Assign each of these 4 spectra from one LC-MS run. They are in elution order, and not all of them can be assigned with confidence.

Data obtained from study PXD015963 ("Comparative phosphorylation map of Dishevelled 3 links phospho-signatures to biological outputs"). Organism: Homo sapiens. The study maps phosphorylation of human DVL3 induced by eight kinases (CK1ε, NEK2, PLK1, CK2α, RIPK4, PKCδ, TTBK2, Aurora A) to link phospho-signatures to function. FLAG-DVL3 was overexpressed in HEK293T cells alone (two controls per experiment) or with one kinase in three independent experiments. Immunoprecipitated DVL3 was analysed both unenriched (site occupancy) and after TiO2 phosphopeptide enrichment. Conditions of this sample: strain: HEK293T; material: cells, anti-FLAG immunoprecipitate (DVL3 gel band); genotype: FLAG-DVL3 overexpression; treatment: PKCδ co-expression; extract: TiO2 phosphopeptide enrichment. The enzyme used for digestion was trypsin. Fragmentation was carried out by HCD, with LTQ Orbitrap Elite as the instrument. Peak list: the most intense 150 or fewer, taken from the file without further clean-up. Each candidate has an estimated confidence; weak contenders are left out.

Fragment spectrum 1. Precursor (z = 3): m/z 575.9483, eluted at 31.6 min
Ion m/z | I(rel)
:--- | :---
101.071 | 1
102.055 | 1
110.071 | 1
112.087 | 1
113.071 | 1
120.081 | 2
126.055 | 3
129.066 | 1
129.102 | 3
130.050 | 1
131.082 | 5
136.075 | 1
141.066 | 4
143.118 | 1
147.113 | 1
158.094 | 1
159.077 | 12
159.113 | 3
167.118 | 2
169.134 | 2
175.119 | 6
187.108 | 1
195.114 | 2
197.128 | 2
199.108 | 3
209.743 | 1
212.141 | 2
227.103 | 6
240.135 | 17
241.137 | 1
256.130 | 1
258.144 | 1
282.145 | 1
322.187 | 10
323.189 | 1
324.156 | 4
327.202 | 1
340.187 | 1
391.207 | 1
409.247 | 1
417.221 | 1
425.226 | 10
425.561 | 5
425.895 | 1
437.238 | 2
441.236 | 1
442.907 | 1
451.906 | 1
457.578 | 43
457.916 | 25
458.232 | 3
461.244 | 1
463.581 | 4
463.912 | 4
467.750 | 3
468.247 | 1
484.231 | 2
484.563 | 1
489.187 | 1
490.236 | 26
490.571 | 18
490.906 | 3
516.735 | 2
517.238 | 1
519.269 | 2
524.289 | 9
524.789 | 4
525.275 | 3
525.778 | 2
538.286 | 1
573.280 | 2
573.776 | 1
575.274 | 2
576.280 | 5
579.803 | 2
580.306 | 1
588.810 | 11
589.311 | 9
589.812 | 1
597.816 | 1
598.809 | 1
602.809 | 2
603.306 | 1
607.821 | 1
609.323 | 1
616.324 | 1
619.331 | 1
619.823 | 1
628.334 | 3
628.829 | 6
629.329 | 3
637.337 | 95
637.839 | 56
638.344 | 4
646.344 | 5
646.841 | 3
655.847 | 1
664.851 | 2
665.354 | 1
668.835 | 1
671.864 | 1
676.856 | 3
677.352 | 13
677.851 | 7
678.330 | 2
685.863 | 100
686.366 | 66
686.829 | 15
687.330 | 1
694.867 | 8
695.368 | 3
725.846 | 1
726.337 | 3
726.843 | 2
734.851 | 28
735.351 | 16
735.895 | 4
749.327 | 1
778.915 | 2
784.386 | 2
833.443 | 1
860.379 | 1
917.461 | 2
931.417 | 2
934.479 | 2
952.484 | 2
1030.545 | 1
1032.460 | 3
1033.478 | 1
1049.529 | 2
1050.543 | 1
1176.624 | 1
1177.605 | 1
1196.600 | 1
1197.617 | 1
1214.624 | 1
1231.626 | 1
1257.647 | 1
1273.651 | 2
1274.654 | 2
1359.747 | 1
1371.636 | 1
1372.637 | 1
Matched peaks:
175.119 → y1
322.187 → y2
489.187 → y3
860.379 → y6
931.417 → y7
1032.460 → y8
516.735 → y8(2+)
573.280 → y9(2+)
1371.636 → y11
734.851 → y12(2+)
490.236 → y12(3+)
784.386 → y13(2+)
159.077 → b2
258.144 → b3
619.331 → b12(2+)
158.094 → y1-NH3
391.207 → y3-H3PO4
519.269 → y4-H3PO4
833.443 → y7-H3PO4
417.221 → y7-H3PO4(2+)
934.479 → y8-H3PO4
467.750 → y8-H3PO4(2+)
524.289 → y9-H3PO4(2+)
588.810 → y10-H3PO4(2+)
637.337 → y11-H3PO4(2+)
685.863 → y12-H3PO4(2+)
725.846 → y12-H2O(2+)
726.337 → y12-NH3(2+)
778.915 → y14-H3PO4(2+)
141.066 → b2-H2O
240.135 → b3-H2O
131.082 → a2
159.113 → int(SV-CO)
167.118 → int(PP-CO)
169.134 → int(VP-CO)
187.108 → int(SV)
195.114 → int(PP)
197.128 → int(VP)
199.108 → int(PE-CO)
227.103 → int(PE)
324.156 → int(PPE)
340.187 → int(PEL)
437.238 → int(PPEL)
441.236 → int(PELT)
538.286 → int(PPELT)
609.323 → int(PPELTA)
101.071 → immonium Q
102.055 → immonium E
112.087 → immonium R-NH3
120.081 → immonium F
241.137 → b3-H2O iso1
323.189 → y2 iso1
468.247 → y8-H3PO4(2+) iso1
490.571 → y12(3+) iso1
490.906 → y12(3+) iso2
517.238 → y8(2+) iso1
524.789 → y9-H3PO4(2+) iso1
589.311 → y10-H3PO4(2+) iso1
589.812 → y10-H3PO4(2+) iso2
637.839 → y11-H3PO4(2+) iso1
638.344 → y11-H3PO4(2+) iso2
686.366 → y12-H3PO4(2+) iso1
726.843 → y12-NH3(2+) iso1
735.351 → y12(2+) iso1
1372.637 → y11 iso1
Sequence: ASVPPELTASRQS[Phospho]FR
Conf.: high, 98%
PTMs: phosphorylation on S13
Share of listed intensity explained: 70%
Taxon: Homo sapiens

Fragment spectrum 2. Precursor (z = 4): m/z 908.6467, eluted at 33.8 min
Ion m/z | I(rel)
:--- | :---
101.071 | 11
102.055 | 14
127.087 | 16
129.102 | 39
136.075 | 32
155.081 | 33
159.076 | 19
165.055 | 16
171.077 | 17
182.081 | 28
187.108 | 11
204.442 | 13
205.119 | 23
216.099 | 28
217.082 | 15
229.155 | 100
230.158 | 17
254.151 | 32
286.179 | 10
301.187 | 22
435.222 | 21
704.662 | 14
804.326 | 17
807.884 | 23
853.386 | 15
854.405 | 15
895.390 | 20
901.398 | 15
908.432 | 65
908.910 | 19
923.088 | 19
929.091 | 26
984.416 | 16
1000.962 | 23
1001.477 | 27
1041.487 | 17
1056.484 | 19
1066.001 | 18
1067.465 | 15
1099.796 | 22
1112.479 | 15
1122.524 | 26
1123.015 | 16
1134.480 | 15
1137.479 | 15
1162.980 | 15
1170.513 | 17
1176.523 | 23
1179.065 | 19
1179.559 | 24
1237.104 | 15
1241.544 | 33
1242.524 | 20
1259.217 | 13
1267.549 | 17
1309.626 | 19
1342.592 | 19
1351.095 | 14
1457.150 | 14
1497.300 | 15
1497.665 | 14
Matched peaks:
205.119 → y2
159.076 → b2
216.099 → b3
1309.626 → b13
807.884 → b16(2+)
1000.962 → b21(2+)
1122.524 → b23(2+)
1179.065 → b24(2+)
1351.095 → b27(2+)
187.108 → y2-H2O
1056.484 → b22-H2O(2+)
1342.592 → b27-NH3(2+)
1457.150 → b29-H2O(2+)
101.071 → immonium Q
102.055 → immonium E
1179.559 → b24(2+) iso1
Sequence: TGGIGDSRPPSFHPHAGGGSQENLDNDTETDS[Phospho]LVS
Conf.: very low, 25%
Other possibilities: TGGIGDSRPPSFHPHAGGGSQENLDNDT[Phospho]ETDSLVS (very low, 25%); TGGIGDSRPPSFHPHAGGGSQENLDNDTET[Phospho]DSLVS (very low, 20%); TGGIGDSRPPSFHPHAGGGS[Phospho]QENLDNDTETDSLVS (very low, 10%)
These differ only in where the modification sits.

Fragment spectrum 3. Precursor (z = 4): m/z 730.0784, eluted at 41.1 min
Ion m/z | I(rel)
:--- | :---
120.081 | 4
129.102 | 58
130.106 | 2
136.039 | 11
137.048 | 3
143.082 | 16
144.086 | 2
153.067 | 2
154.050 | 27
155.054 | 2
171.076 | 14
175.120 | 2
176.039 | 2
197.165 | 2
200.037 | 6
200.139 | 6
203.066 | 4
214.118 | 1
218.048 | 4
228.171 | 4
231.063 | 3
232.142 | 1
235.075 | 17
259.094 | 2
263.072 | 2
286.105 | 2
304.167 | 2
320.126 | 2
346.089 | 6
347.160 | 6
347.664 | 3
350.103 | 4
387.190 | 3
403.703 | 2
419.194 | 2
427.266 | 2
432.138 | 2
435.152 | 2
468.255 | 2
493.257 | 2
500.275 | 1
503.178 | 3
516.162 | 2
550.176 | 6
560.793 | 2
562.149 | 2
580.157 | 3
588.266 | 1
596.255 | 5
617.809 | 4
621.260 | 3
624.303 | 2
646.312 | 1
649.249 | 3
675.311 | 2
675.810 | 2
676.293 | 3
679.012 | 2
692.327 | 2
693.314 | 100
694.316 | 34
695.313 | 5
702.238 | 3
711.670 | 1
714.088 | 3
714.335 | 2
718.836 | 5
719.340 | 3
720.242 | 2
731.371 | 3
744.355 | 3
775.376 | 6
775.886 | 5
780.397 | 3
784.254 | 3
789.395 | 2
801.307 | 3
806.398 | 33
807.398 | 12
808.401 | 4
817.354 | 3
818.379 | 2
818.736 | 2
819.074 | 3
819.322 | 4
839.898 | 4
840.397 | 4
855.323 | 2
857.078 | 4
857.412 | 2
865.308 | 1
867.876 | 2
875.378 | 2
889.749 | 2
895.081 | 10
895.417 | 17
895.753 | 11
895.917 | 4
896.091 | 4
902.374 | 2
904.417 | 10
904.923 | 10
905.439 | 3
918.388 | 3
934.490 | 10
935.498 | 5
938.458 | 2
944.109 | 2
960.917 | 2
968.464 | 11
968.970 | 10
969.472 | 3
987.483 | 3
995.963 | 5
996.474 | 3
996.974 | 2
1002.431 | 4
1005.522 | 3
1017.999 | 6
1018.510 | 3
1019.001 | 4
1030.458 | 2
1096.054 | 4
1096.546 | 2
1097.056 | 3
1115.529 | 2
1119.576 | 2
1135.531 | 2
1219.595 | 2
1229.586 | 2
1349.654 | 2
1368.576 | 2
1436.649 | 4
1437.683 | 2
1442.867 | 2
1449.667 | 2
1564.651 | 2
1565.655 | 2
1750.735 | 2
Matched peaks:
175.120 → y1
232.142 → y2
493.257 → y4
596.255 → y5
693.314 → y6
347.160 → y6(2+)
806.398 → y7
403.703 → y7(2+)
934.490 → y8
1005.522 → y9
1119.576 → y10
617.809 → y11(2+)
675.311 → y12(2+)
1436.649 → y13
718.836 → y13(2+)
775.376 → y14(2+)
839.898 → y15(2+)
904.417 → y16(2+)
968.464 → y17(2+)
1017.999 → y18(2+)
679.012 → y18(3+)
1096.054 → y20(2+)
895.081 → y24(3+)
944.109 → y25(3+)
235.075 → b2
350.103 → b3
580.157 → b5
784.254 → b7
1368.576 → b12
676.293 → y6-NH3
171.076 → b2-CH4SO
286.105 → b3-CH4SO
562.149 → b5-H2O
819.322 → b8-CH4SO
865.308 → b8-H2O
918.388 → b9-CH4SO
200.139 → int(AK)
203.066 → int(SD)
228.171 → int(VK)
231.063 → int(DD)
259.094 → int(EE)
263.072 → int(M[Oxidation]D)
304.167 → int(FGV)
320.126 → int(DFG)
346.089 → int(DDD)
387.190 → int(KEE)
419.194 → int(DFGV)
427.266 → int(NAKL)
432.138 → int(SDDN)
435.152 → int(DDFG)
500.275 → int(KEEI)
120.081 → immonium F
347.664 → y6(2+) iso1
675.810 → y12(2+) iso1
694.316 → y6 iso1
695.313 → y6 iso2
719.340 → y13(2+) iso1
807.398 → y7 iso1
808.401 → y7 iso2
840.397 → y15(2+) iso1
895.417 → y24(3+) iso1
895.753 → y24(3+) iso2
896.091 → y24(3+) iso3
904.923 → y16(2+) iso1
935.498 → y8 iso1
968.970 → y17(2+) iso1
969.472 → y17(2+) iso2
1096.546 → y20(2+) iso1
1097.056 → y20(2+) iso2
Sequence: SM[Oxidation]DDDFGVVKEEISDDNAKLPCFNGR
Conf.: high, 99%
PTMs: oxidation on M2
Share of listed intensity explained: 63%
Taxon: Homo sapiens

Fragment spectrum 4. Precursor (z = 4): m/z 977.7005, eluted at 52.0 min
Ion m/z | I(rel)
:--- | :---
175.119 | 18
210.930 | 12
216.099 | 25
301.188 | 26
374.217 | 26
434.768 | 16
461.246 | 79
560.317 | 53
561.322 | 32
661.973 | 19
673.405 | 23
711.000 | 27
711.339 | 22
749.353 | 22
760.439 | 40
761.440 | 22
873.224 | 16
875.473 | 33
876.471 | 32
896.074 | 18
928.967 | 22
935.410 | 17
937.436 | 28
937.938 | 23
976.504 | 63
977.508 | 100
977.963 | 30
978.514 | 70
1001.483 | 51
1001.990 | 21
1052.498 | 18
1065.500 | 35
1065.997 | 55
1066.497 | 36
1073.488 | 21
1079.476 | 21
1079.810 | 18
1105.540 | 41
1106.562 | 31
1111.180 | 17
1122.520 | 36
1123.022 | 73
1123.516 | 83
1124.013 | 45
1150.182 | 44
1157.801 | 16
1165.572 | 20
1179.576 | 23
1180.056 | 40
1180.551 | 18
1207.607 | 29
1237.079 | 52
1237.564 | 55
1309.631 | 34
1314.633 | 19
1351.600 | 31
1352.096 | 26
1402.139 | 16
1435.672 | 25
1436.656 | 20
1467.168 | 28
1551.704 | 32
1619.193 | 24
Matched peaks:
175.119 → y1
374.217 → y3
461.246 → y4
560.317 → y5
673.405 → y6
760.439 → y7
875.473 → y8
1105.540 → y10
1435.672 → y13
937.938 → y36(4+)
216.099 → b3
1309.631 → b13
1065.500 → b22(2+)
1122.520 → b23(2+)
1052.498 → y19-H2O(2+)
561.322 → y5 iso1
761.440 → y7 iso1
876.471 → y8 iso1
1065.997 → b22(2+) iso1
1066.497 → b22(2+) iso2
1123.022 → b23(2+) iso1
1123.516 → b23(2+) iso2
1124.013 → b23(2+) iso3
Sequence: TGGIGDSRPPSFHPHAGGGSQENLDNDTETDSLVSAQR as its M+1 isotope
Conf.: medium, 65%
Other possibilities: TGGIGDSRPPSFHPHAGGGSQENLDN[Deamidated]DTETDSLVSAQR (very low, 15%); TGGIGDSRPPSFHPHAGGGSQEN[Deamidated]LDNDTETDSLVSAQR (very low, 5%)
Taxon: Homo sapiens